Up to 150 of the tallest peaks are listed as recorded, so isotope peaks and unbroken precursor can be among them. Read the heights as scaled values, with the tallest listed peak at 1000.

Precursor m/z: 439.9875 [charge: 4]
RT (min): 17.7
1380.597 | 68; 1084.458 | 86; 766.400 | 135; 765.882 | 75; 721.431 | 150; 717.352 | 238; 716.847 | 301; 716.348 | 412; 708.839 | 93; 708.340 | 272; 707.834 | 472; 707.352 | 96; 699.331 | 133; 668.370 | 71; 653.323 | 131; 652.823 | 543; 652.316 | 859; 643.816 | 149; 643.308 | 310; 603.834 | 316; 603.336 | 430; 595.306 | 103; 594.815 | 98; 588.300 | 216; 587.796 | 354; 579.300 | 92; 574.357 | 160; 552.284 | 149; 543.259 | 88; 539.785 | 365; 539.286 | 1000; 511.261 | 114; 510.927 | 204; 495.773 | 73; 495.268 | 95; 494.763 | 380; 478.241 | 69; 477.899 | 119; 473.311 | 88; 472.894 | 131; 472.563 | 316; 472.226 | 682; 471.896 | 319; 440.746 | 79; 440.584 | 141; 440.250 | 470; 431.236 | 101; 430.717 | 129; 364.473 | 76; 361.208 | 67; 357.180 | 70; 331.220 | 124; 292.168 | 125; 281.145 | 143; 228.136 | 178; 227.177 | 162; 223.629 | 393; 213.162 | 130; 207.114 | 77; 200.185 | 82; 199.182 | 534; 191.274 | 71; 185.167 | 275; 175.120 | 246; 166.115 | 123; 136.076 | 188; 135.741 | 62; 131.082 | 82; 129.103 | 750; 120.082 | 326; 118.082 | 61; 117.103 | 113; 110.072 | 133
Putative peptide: LLVQEADKIADDDRR
Posterior probability: 99%
Mods: none
Elemental formula: C73H125N23O27
Precursor error: +5.3 ppm
Matched intensity: 51%
Backbone bonds with an ion: 11 of 14
From protein: Methylthioribose-1-phosphate isomerase (mtnA, A0A8S0X6P2)
Neutral mass: 1755.921 Da
Assignments: 166.115 y2 2+; 175.120 y1; 185.167 internal-LV-CO; 199.182 a2; 200.185 a2 13C; 213.162 internal-LV; 223.629 y3 2+; 227.177 b2; 228.136 internal-VQ; 281.145 y4 2+; 331.220 y2; 357.180 internal-VQE; 430.717 y7 2+; 477.899 y12 3+; 494.763 y8 2+; 495.268 y8 2+ 13C; 495.773 y8 2+ 13C2; 510.927 y13 3+; 511.261 y13 3+ 13C; 543.259 y4-H2O; 552.284 y9 2+; 587.796 y10 2+; 588.300 y10 2+ 13C; 643.308 y11-H2O 2+; 652.316 y11 2+; 652.823 y11 2+ 13C; 653.323 y11 2+ 13C2; 707.352 y12-H2O 2+; 707.834 y12-NH3 2+; 708.340 y12-NH3 2+ 13C; 708.839 y12-NH3 2+ 13C2; 716.348 y12 2+; 716.847 y12 2+ 13C; 717.352 y12 2+ 13C2; 765.882 y13 2+

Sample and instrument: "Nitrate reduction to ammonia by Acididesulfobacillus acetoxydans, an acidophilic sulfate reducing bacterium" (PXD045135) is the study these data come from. organism=Acididesulfobacillus acetoxydans. Sample details: strain: DSM 29876; material: cells; medium: anoxic basal medium with glycerol and yeast extract; time: mid-exponential phase; treatment: nitrate as electron acceptor (20 mM nitrate). Protease used: trypsin. The fragmentation method was HCD, and the measurements were made on Orbitrap Exploris 480.